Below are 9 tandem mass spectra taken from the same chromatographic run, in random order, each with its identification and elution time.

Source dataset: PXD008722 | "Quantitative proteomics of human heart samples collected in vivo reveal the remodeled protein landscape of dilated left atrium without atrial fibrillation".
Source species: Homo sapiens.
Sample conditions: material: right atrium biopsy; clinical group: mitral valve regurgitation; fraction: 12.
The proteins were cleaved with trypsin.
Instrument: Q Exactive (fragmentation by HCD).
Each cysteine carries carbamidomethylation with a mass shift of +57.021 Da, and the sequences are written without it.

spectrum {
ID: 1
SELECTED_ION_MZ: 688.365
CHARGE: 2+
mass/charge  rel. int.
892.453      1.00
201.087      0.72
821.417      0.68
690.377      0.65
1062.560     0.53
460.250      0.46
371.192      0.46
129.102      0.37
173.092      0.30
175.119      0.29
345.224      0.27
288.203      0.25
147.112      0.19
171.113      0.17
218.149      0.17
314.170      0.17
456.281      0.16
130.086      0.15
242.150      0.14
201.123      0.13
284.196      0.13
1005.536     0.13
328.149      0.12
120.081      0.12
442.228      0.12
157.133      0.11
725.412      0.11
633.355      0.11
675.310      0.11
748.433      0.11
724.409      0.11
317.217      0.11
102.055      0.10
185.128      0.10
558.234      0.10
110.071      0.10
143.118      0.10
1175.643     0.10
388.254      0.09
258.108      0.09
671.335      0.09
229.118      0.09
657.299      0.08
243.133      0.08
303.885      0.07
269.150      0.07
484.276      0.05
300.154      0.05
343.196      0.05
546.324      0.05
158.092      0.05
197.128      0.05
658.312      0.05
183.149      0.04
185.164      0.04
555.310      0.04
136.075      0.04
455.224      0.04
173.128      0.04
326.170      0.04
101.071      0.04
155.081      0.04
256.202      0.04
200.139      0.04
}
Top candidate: AEIGIAMGSGTAVAK (prob. 99%)
Assigned peaks: imm(E) at 102.055, y1-18 at 129.102, y1-17 at 130.086, internal IG-28 at 143.118, y1 at 147.112, internal IA-28 at 157.133, internal IG at 171.113, a2 at 173.092, internal IA at 185.128, y2-18 at 200.139, b2 at 201.087, y2-17 at 201.123, y2 at 218.149, internal GIA at 242.150, internal EI at 243.133, internal IGI at 284.196, internal EIG at 300.154, b3 at 314.170, y3 at 317.217, a4 at 343.196, b4 at 371.192, y4 at 388.254, a5 at 456.281, b5 at 484.276, y6 at 546.324, b6 at 555.310, y7 at 633.355, y8 at 690.377, y9 at 821.417, y10 at 892.453, y11 at 1005.536, y12 at 1062.560, y13 at 1175.643
Eluted at 38.1 min

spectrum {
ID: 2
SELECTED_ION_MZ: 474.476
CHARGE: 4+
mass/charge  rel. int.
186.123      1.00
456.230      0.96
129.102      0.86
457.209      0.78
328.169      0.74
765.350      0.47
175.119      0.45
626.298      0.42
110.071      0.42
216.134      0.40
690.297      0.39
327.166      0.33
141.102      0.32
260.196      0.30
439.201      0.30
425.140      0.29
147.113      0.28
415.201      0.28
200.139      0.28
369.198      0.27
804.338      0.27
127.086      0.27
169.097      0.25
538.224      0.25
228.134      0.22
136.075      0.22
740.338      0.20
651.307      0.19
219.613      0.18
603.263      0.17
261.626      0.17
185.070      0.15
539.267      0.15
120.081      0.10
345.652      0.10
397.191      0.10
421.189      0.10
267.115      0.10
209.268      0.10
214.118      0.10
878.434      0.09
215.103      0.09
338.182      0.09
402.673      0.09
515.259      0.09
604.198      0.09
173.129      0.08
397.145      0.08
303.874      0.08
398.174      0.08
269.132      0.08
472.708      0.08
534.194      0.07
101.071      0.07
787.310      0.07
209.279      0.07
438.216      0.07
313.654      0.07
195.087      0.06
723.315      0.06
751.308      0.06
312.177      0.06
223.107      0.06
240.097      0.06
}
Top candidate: NVDDGHIININSM(ox)SGHR (prob. 99%)
Assigned peaks: imm(H) at 110.071, y1 at 175.119, a2 at 186.123, b2 at 214.118, y4-18^2+ at 219.613, y2 at 312.177, y6-64^2+ at 313.654, y6^2+ at 345.652, y3 at 369.198, y7^2+ at 402.673, internal DDGH at 425.140, y4-18 at 438.216, y4-17 at 439.201, y4 at 456.230, y5-64 at 539.267, y5 at 603.263, y6-64 at 626.298, y6 at 690.297, y7-64 at 740.338, y7-17 at 787.310, y7 at 804.338
Eluted at 23.6 min

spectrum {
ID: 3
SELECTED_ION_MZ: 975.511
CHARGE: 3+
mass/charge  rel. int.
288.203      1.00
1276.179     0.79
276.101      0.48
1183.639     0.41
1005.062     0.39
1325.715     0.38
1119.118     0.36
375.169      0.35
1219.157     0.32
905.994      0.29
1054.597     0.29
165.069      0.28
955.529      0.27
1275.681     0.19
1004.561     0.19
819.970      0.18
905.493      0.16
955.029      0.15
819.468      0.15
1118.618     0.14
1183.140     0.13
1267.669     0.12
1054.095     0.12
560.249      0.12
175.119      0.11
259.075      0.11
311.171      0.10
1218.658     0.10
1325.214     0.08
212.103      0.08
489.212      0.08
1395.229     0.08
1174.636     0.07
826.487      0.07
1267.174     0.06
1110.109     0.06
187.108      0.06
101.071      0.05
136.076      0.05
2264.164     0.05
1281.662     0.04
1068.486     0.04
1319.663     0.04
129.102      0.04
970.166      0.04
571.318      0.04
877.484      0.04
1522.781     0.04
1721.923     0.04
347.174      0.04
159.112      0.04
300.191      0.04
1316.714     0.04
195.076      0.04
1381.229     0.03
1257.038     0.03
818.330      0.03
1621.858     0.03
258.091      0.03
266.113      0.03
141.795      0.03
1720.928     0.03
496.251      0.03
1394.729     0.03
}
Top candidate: M(ox)QVNAEEVVVGDLVEIKGGDRVPADLR (prob. 99%)
Assigned peaks: imm(Q) at 101.071, y1 at 175.119, b2-64 at 212.103, b2-18 at 258.091, b2-17 at 259.075, b2 at 276.101, y2 at 288.203, b3-64 at 311.171, a3 at 347.174, b3 at 375.169, b4 at 489.212, b5-64 at 496.251, b5 at 560.249, y5 at 571.318, b7 at 818.330, y15^2+ at 819.468, y15^2+ isotope at 819.970, y7 at 826.487, y17^2+ at 905.493, y17^2+ isotope at 905.994, y18^2+ at 955.029, y18^2+ isotope at 955.529, y19^2+ at 1004.561, y19^2+ isotope at 1005.062, y20^2+ at 1054.095, y20^2+ isotope at 1054.597, y21-17^2+ at 1110.109, y21^2+ at 1118.618, y21^2+ isotope at 1119.118, y22^2+ at 1183.140, y23^2+ at 1218.658, y24-17^2+ at 1267.174, y24-17^2+ isotope at 1267.669, y24^2+ at 1275.681, y25^2+ at 1325.214
Eluted at 53.5 min

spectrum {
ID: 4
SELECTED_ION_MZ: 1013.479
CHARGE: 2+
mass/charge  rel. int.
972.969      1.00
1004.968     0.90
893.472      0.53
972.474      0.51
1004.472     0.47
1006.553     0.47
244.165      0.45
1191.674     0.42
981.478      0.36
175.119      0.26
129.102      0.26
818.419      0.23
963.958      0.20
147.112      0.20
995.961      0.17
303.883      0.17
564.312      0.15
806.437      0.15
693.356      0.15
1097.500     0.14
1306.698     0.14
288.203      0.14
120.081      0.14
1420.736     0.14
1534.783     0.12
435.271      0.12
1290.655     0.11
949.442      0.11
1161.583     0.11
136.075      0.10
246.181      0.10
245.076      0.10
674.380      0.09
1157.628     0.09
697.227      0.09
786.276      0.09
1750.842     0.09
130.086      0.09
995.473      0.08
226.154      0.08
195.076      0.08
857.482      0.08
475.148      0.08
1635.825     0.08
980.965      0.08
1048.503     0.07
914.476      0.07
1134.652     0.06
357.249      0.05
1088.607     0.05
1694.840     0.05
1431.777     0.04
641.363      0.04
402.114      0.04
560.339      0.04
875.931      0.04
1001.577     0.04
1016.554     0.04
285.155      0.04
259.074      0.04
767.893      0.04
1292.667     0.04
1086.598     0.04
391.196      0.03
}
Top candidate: QM(ox)DTNNDGKLSLEEFIR (prob. 99%)
Assigned peaks: imm(F) at 120.081, y1 at 175.119, b2-17 at 259.074, y2 at 288.203, y3 at 435.271, b4-17 at 475.148, y4 at 564.312, y5 at 693.356, y13^2+ at 767.893, y6 at 806.437, y14^2+ at 818.419, y15^2+ at 875.931, y7 at 893.472, y16^2+ at 949.442, prec-64^2+ at 981.478, prec-18^2+ at 1004.472, prec-17^2+ at 1004.968, y8 at 1006.553, y9 at 1134.652, y10 at 1191.674, y11 at 1306.698, y12 at 1420.736, y13 at 1534.783, y14 at 1635.825, y15 at 1750.842
Eluted at 49.1 min

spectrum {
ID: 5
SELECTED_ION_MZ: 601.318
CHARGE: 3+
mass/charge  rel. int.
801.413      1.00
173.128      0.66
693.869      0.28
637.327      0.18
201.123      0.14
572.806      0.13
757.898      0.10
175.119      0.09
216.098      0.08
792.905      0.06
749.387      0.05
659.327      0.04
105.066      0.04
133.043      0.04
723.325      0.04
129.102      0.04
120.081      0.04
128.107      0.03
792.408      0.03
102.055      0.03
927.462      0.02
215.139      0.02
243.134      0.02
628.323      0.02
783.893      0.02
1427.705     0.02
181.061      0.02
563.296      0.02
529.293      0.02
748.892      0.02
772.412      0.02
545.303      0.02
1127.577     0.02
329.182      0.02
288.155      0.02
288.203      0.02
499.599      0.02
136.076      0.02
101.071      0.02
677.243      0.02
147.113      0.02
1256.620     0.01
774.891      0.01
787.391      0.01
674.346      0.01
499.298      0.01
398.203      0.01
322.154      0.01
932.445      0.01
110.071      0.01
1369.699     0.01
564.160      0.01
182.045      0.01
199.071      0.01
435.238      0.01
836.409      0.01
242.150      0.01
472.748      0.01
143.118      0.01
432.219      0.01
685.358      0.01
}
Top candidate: SISQLESLNRELQER (prob. 99%)
Assigned peaks: imm(Q) at 101.071, imm(E) at 102.055, a2 at 173.128, y1 at 175.119, b2 at 201.123, internal LE-28 at 215.139, internal SQ at 216.098, internal QL at 242.150, internal LE at 243.134, b3 at 288.155, internal ISQ at 329.182, b4-18 at 398.203, y3 at 432.219, y7^2+ at 472.748, b5 at 529.293, y4 at 545.303, y9^2+ at 572.806, y10-18^2+ at 628.323, y10^2+ at 637.327, y5 at 674.346, y11-17^2+ at 685.358, y11^2+ at 693.869, y12-18^2+ at 748.892, y12-17^2+ at 749.387, y12^2+ at 757.898, y13-18^2+ at 792.408, y13-17^2+ at 792.905, y13^2+ at 801.413, y7-17 at 927.462, y9-17 at 1127.577, y10-17 at 1256.620, y11-17 at 1369.699
Eluted at 43.6 min

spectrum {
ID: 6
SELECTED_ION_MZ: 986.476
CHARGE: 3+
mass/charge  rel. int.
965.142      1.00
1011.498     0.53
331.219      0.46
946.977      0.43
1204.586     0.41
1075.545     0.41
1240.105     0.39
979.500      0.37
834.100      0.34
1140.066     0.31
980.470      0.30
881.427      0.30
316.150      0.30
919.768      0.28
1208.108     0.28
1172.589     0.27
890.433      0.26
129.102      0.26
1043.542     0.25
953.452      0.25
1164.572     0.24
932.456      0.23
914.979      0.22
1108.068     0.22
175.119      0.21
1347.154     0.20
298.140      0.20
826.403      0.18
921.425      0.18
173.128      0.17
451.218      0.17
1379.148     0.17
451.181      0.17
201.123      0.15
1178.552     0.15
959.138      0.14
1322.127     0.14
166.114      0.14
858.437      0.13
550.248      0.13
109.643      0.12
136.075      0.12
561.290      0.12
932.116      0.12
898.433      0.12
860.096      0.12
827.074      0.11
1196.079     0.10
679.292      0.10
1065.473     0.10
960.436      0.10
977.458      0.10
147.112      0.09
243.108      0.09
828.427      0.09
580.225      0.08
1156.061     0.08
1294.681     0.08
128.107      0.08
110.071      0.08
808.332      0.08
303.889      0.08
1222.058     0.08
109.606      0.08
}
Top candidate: VTDYAEEKEIQSSNLETAM(ox)SVIGDRR (prob. 99%)
Assigned peaks: imm(Y) at 136.075, y2^2+ at 166.114, a2 at 173.128, y1 at 175.119, b2 at 201.123, b3-18 at 298.140, b3 at 316.150, y2 at 331.219, internal TDYA at 451.181, b5 at 550.248, y10^2+ at 561.290, b6 at 679.292, b7 at 808.332, y15^2+ at 826.403, y16-64^2+ at 858.437, y16-18^2+ at 881.427, y16^2+ at 890.433, y17-64^2+ at 914.979, y24^3+ at 919.768, y8-17 at 932.456, y17^2+ at 946.977, y25^3+ at 953.452, b17-18^2+ at 960.436, prec-64^3+ at 965.142, y18-64^2+ at 979.500, prec-18^3+ at 980.470, y18^2+ at 1011.498, y19-64^2+ at 1043.542, b9 at 1065.473, y19^2+ at 1075.545, y20-64^2+ at 1108.068, y20^2+ at 1140.066, y21-64^2+ at 1172.589, b10 at 1178.552, y21-17^2+ at 1196.079, y21^2+ at 1204.586, y22-64^2+ at 1208.108, y22^2+ at 1240.105, y24-64^2+ at 1347.154, y24^2+ at 1379.148
Eluted at 42.3 min

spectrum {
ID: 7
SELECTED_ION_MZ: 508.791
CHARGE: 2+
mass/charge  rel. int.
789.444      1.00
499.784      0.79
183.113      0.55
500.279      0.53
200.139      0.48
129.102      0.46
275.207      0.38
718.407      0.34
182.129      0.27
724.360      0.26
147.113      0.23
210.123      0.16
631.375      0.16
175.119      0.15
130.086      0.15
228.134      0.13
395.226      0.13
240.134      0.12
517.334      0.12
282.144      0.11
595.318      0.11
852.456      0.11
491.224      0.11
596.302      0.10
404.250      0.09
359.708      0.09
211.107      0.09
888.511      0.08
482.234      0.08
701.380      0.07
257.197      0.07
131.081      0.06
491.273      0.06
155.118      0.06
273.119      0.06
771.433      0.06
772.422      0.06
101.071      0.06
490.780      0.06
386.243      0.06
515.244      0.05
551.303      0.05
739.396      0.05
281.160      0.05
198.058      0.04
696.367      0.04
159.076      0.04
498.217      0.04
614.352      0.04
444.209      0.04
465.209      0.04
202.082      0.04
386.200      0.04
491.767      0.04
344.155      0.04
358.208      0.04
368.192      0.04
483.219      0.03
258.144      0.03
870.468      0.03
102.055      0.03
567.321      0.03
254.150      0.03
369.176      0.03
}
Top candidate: QVASNLEKK (prob. 99%)
Assigned peaks: a1 at 101.071, imm(E) at 102.055, y1-18 at 129.102, y1-17 at 130.086, internal AS-28 at 131.081, y1 at 147.113, internal AS at 159.076, a2 at 200.139, internal SN at 202.082, b2-18 at 210.123, b2-17 at 211.107, b2 at 228.134, internal EK-18 at 240.134, y2-18 at 257.197, internal EK at 258.144, internal ASN at 273.119, y2 at 275.207, b3-18 at 281.160, b3-17 at 282.144, a4 at 358.208, y6^2+ at 359.708, b4-18 at 368.192, b4-17 at 369.176, b4 at 386.200, y3-18 at 386.243, y7^2+ at 395.226, y3 at 404.250, internal SNLE at 444.209, b5-18 at 482.234, b5-17 at 483.219, prec-18^2+ at 499.784, prec-17^2+ at 500.279, y4 at 517.334, b6-18 at 595.318, b6-17 at 596.302, y5-17 at 614.352, y5 at 631.375, y6-17 at 701.380, y6 at 718.407, b7-18 at 724.360, y7-18 at 771.433, y7-17 at 772.422, y7 at 789.444, b8-18 at 852.456, b8 at 870.468, y8 at 888.511
Eluted at 8.2 min

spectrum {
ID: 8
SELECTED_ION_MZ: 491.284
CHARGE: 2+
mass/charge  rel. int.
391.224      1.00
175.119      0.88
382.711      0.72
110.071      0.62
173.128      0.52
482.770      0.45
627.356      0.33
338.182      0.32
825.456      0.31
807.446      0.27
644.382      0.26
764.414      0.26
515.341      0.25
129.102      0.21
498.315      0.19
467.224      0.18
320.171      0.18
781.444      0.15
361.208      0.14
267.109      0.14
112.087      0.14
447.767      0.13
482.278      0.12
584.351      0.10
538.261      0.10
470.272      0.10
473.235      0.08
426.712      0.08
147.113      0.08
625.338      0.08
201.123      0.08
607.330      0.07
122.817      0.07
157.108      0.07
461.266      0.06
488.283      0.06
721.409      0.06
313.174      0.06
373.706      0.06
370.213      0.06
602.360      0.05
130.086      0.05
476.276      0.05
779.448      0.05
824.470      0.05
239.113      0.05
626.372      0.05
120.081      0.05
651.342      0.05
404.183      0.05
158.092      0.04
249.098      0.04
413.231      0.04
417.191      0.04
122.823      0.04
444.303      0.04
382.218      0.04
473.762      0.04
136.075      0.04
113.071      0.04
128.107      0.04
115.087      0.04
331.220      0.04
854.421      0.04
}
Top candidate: SIHEALRR (prob. 99%)
Assigned peaks: imm(H) at 110.071, imm(R-17) at 112.087, y1-18 at 157.108, y1-17 at 158.092, a2 at 173.128, y1 at 175.119, b2 at 201.123, internal HE-28 at 239.113, internal HE-18 at 249.098, internal HE at 267.109, b3-18 at 320.171, y2 at 331.220, b3 at 338.182, y6-18^2+ at 382.218, y6-17^2+ at 382.711, y6^2+ at 391.224, y3 at 444.303, y7^2+ at 447.767, b4 at 467.224, internal EALR at 470.272, prec-18^2+ at 482.278, prec-17^2+ at 482.770, y4-17 at 498.315, y4 at 515.341, b5 at 538.261, y5-18 at 626.372, y5-17 at 627.356, y5 at 644.382, b6 at 651.342, y6-17 at 764.414, a7 at 779.448, y6 at 781.444, b7 at 807.446
Eluted at 8.7 min

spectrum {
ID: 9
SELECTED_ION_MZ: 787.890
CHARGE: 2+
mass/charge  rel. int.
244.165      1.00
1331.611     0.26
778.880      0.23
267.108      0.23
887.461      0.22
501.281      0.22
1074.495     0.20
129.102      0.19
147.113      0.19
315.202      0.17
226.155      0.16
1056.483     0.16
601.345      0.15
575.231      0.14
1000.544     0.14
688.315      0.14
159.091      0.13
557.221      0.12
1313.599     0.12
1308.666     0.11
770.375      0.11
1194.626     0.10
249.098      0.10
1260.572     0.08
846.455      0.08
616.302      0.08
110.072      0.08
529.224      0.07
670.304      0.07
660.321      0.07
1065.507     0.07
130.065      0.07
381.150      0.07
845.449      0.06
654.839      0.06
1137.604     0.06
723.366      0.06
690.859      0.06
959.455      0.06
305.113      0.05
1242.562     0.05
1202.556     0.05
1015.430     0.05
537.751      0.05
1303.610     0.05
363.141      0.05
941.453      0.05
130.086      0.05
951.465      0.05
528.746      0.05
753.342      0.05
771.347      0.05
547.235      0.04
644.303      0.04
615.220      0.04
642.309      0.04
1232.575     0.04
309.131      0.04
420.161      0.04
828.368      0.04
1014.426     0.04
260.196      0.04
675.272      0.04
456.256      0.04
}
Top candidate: EHNGHITGIDWAPK (prob. 99%)
Assigned peaks: imm(H) at 110.072, y1-18 at 129.102, y1-17 at 130.086, y1 at 147.113, imm(W) at 159.091, y2-18 at 226.155, y2 at 244.165, b2-18 at 249.098, b2 at 267.108, internal HNG at 309.131, y3 at 315.202, b3-18 at 363.141, b3 at 381.150, b4-18 at 420.161, y4 at 501.281, b10-18^2+ at 528.746, b10^2+ at 537.751, a5 at 547.235, b5-18 at 557.221, b5 at 575.231, y5 at 616.302, y12^2+ at 654.839, a6 at 660.321, b6-18 at 670.304, b6 at 688.315, y13^2+ at 723.366, b7-18 at 771.347, prec-18^2+ at 778.880, b8-18 at 828.368, y8 at 887.461, b9-18 at 941.453, y9 at 1000.544, b10-18 at 1056.483, b10 at 1074.495, y10 at 1137.604, y11 at 1194.626, a11 at 1232.575, b11-18 at 1242.562, b11 at 1260.572, a12 at 1303.610, y12 at 1308.666, b12-18 at 1313.599, b12 at 1331.611
Eluted at 27.3 min